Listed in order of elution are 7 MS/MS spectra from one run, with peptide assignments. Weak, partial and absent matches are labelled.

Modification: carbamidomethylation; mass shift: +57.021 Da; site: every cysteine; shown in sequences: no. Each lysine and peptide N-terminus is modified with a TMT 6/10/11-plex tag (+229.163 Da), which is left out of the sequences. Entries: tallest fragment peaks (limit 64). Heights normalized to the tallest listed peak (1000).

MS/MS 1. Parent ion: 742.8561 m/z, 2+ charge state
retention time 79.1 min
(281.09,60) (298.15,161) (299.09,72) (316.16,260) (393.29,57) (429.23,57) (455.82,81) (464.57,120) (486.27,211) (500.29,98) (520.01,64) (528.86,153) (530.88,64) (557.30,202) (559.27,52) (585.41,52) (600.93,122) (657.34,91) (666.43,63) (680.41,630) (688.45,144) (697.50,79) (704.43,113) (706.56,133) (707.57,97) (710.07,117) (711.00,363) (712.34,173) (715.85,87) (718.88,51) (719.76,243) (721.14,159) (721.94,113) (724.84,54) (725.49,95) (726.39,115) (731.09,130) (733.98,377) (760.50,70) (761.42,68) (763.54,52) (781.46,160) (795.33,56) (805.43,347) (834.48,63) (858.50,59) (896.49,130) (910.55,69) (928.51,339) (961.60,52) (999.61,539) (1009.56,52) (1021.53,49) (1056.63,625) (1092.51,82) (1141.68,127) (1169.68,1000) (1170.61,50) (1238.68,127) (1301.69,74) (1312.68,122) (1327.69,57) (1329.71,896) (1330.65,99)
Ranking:
1. YATDTFAGLCH 99%
Precursor mass error: +0.5 ppm
Residues whose order the peaks leave open: T3-D4
Fragment assignments:
ion	m/z
y_2-H2O	298.15
y_2	316.16
b_1	393.29
y_3	429.23
y_4	486.27
y_5	557.30
b_4	680.41
y_6	704.43
parent-H2O²⁺	733.98
b_5-H2O	763.54
b_5	781.46
y_7	805.43
b_6-H2O	910.55
b_6	928.51
b_7	999.61
y_9	1021.53
b_8	1056.63
y_10	1092.51
a_9	1141.68
b_9	1169.68
b_9 13C	1170.61
a_10	1301.69
b_10	1329.71
b_10 13C	1330.65

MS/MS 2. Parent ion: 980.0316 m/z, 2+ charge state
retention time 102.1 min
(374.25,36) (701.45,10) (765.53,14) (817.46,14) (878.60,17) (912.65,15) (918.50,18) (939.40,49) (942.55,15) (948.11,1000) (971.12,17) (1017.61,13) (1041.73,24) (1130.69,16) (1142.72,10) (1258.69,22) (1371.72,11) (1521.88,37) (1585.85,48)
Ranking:
1. PM(ox)NIQLVTSQIDAQR 90%
Precursor mass error: +1.5 ppm
Residues whose order the peaks leave open: P1-I4, S9-D12, A13-R15
Fragment assignments:
ion	m/z
y_3	374.25
b_4	701.45
y_7	817.46
y_8	918.50
b_6	942.55
y_9	1017.61
b_7	1041.73
y_10	1130.69
b_8	1142.72
y_11	1258.69
b_12	1585.85

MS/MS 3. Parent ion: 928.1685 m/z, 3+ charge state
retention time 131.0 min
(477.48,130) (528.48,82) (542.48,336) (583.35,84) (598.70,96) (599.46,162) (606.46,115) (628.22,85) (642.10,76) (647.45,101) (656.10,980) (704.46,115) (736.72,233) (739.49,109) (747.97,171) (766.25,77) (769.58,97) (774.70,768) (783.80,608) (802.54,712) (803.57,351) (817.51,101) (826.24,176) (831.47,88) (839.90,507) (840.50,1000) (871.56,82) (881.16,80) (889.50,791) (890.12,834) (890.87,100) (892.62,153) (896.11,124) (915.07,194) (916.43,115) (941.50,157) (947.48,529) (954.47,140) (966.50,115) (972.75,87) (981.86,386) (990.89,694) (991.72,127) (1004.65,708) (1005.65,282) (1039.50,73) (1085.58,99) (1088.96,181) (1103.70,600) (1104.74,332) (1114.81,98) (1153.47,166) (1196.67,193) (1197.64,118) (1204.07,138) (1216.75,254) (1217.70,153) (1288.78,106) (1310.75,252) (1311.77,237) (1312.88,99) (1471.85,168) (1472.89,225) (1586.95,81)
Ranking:
1. VQCISHEIN(deam)PSAIVDSPVETK 80%
2. VQCISHEINPSAIVDSPVETK isolated at M+1 10%
The extra dalton could be deamidation or an isotope peak.
Fragment assignments (top candidate):
ion	m/z
y_2	477.48
b_7²⁺	542.48
y_3	606.46
y_16³⁺	656.10
y_12²⁺	736.72
b_11-H2O²⁺	739.49
b_12²⁺	783.80
y_5	802.54
y_5 13C	803.57
b_5	817.51
b_13-H2O²⁺	831.47
b_13²⁺	840.50
y_6-H2O	871.56
b_14-H2O²⁺	881.16
y_6	889.50
b_14²⁺	890.12
y_15²⁺	915.07
b_15²⁺	947.48
b_6	954.47
b_16²⁺	990.89
y_7	1004.65
y_7 13C	1005.65
b_17²⁺	1039.50
y_8-H2O	1085.58
b_18²⁺	1088.96
y_8	1103.70
y_8 13C	1104.74
b_19²⁺	1153.47
b_8	1196.67
b_8 13C	1197.64
b_20²⁺	1204.07
y_9	1216.75
y_9 13C	1217.70
y_12	1471.85
y_13	1586.95

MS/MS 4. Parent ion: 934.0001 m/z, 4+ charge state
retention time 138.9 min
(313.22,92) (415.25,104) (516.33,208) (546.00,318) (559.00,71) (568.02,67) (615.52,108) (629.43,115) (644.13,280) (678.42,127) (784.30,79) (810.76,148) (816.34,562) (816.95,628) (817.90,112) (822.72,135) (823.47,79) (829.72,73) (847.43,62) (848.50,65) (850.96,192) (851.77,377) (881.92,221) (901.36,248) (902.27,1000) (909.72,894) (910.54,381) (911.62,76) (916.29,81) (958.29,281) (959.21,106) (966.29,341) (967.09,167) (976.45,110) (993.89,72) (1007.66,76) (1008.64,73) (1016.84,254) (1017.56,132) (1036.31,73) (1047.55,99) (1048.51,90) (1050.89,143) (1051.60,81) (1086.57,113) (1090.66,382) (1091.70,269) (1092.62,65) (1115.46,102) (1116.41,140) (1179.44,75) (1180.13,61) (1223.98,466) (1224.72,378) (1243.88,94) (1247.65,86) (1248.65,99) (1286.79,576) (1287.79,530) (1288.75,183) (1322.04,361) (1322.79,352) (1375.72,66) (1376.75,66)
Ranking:
1. STGDWAEASLQQENAITGKPVPDSLNSTK isolated at M+1 90%
2. STGDWAEASLQQEN(deam)AITGKPVPDSLNSTK 5%
The extra dalton could be deamidation or an isotope peak.
Residues whose order the peaks leave open: S1-A6, S9-L10, P20-V21, P22-L25, N26-K29
Fragment assignments (top candidate):
ion	m/z
y_8²⁺	546.00
y_10²⁺	644.13
y_4	678.42
b_13²⁺	816.95
y_11²⁺	822.72
b_6	847.43
y_12²⁺	850.96
b_15²⁺	909.72
y_14²⁺	958.29
b_16²⁺	966.29
b_7	976.45
y_15²⁺	993.89
b_17-H2O²⁺	1007.66
b_17²⁺	1016.84
b_8	1047.55
y_16²⁺	1050.89
y_8	1090.66
y_8 13C	1091.70
y_17²⁺	1115.46
b_9-H2O	1116.41
y_18²⁺	1179.44
b_19²⁺	1223.98
b_10	1247.65
y_10	1286.79
y_10 13C	1287.79
b_21²⁺	1322.04
b_11	1375.72
b_11 13C	1376.75

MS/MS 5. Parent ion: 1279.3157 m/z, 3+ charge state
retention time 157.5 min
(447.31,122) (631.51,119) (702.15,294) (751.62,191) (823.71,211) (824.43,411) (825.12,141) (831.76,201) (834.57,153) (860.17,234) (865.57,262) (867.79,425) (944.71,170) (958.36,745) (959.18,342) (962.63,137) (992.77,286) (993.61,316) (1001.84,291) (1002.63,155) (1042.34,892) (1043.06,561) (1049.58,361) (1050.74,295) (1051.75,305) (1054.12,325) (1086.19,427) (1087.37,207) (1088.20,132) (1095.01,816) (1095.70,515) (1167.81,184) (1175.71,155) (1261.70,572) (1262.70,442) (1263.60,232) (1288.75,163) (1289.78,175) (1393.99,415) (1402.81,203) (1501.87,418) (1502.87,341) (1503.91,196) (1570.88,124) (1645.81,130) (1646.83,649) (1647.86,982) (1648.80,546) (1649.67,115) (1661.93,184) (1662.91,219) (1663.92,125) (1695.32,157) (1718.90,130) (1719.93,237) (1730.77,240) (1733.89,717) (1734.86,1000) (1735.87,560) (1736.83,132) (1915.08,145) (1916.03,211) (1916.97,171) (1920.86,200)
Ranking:
1. KYDFYINVCGPVSVSPCQ(deam)PDSGACQVAK isolated at M+1 50%
2. KYDFYINVCGPVSVSPCQPDSGACQVAK isolated at M+2 20%
3. KYDFYIN(deam)VCGPVSVSPCQPDSGACQVAK isolated at M+1 15%
The extra dalton could be deamidation or an isotope peak.
Fragment assignments (top candidate):
ion	m/z
y_2	447.31
y_10²⁺	631.51
b_7²⁺	702.15
b_8²⁺	751.62
y_13²⁺	824.43
b_9²⁺	831.76
y_5	834.57
b_10²⁺	860.17
b_3	865.57
y_14²⁺	867.79
b_12²⁺	958.36
y_7	962.63
b_13²⁺ or y_17-H2O²⁺	1001.84
b_14-H2O²⁺	1042.34
y_8	1049.58
y_8 13C	1050.74
b_15²⁺	1095.01
y_20²⁺	1167.81
b_5	1175.71
y_10	1261.70
y_10 13C	1262.70
b_6	1288.75
b_20²⁺	1393.99
b_7	1402.81
b_8	1501.87
b_8 13C	1502.87
y_13	1647.86
y_13 13C	1648.80
b_9	1661.93
b_9 13C	1662.91
b_10	1718.90
b_27²⁺	1730.77
y_14	1734.86
y_14 13C	1735.87
b_12	1915.08
b_12 13C	1916.03
y_16	1920.86

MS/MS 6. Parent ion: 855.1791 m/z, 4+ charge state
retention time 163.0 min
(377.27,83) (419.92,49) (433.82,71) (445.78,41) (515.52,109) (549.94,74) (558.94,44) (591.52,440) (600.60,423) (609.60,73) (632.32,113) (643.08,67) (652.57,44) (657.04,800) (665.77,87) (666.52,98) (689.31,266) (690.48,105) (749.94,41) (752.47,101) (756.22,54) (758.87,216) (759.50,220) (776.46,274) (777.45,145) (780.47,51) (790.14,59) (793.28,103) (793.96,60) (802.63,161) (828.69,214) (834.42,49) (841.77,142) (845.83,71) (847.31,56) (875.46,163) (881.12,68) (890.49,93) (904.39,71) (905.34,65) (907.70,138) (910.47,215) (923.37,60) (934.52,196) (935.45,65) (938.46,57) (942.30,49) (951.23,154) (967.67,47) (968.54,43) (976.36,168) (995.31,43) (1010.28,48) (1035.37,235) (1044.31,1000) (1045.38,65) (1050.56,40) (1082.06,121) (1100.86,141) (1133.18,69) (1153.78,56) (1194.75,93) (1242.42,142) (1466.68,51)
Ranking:
1. GHESIIYSTIWSPHIPGCFASASGDQTLR isolated at M+1 99%
Residues whose order the peaks leave open: G1-I5, P13-I15, P16-G17, F19-A20, D25-R29
Fragment assignments:
ion	m/z
b_5²⁺	377.27
b_6²⁺	433.82
b_7²⁺	515.52
b_8²⁺	558.94
b_9-H2O²⁺	600.60
b_9²⁺	609.60
y_5	632.32
y_12²⁺	657.04
b_10²⁺	665.77
y_6	689.31
y_6 13C	690.48
b_11²⁺	758.87
y_7	776.46
y_7 13C	777.45
b_12²⁺	802.63
b_20³⁺	828.69
y_8	847.31
y_17²⁺	907.70
b_14-H2O²⁺ or b_23³⁺	910.47
y_9	934.52
y_9 13C	935.45
y_18²⁺	951.23
b_15²⁺	976.36
y_20²⁺	1100.86
b_18²⁺	1133.18
y_22²⁺	1194.75
b_20²⁺	1242.42
y_14	1466.68

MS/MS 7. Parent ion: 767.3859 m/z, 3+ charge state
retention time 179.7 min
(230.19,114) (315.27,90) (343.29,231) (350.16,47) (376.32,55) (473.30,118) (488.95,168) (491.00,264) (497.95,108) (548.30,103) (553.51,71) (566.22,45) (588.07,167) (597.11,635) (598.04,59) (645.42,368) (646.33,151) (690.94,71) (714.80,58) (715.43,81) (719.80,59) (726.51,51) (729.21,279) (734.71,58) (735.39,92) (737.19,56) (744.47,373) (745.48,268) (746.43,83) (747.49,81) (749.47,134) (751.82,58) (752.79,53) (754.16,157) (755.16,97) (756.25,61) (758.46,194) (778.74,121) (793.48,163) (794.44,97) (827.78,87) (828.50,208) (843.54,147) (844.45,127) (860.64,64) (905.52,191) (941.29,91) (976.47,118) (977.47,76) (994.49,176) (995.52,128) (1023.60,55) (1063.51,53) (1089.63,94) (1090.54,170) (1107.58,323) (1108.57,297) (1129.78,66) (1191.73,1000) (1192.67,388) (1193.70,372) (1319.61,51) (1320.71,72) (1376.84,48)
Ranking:
1. DFWDNSIPDHVVPEMLR isolated at M+1 99%
Residues whose order the peaks leave open: D1-D4, N5-S6, P8-D9, M15-R17
Fragment assignments:
ion	m/z
y_8²⁺	491.00
b_6²⁺	497.95
y_4	548.30
y_10-H2O²⁺	588.07
y_10²⁺	597.11
y_5	645.42
y_5 13C	646.33
b_10-H2O²⁺	719.80
y_6-H2O	726.51
b_10²⁺	729.21
y_6	744.47
y_13²⁺	754.16
b_11²⁺	778.74
b_4	793.48
b_4 13C	794.44
b_12²⁺	827.78
y_7	843.54
b_14²⁺	941.29
b_6-H2O	976.47
b_6	994.49
b_6 13C	995.52
b_7-H2O	1089.63
b_7-NH3	1090.54
b_7	1107.58
b_9	1319.61

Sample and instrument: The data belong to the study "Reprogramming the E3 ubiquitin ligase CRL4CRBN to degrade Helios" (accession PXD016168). Sample organism: Homo sapiens. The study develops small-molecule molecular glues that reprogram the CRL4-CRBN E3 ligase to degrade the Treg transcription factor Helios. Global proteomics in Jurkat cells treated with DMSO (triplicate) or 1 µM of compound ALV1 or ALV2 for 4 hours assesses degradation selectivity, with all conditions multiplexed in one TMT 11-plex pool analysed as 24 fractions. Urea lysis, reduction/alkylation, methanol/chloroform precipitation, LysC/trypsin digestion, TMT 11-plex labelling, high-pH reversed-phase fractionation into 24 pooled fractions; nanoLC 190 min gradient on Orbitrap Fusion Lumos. Conditions of this sample: run type: fraction series; strain: Jurkat; material: cells; health: T-cell acute lymphoblastic leukemia cell line; time: 4 hours; tmt channels: vehicle (DMSO) x3, ALV1 1 µM, ALV2 1 µM; fraction: 8. enzyme=trypsin. The mass spectrometer used was Orbitrap Fusion Lumos, with CID as the fragmentation method. Fragment m/z values are accurate only to about 0.5.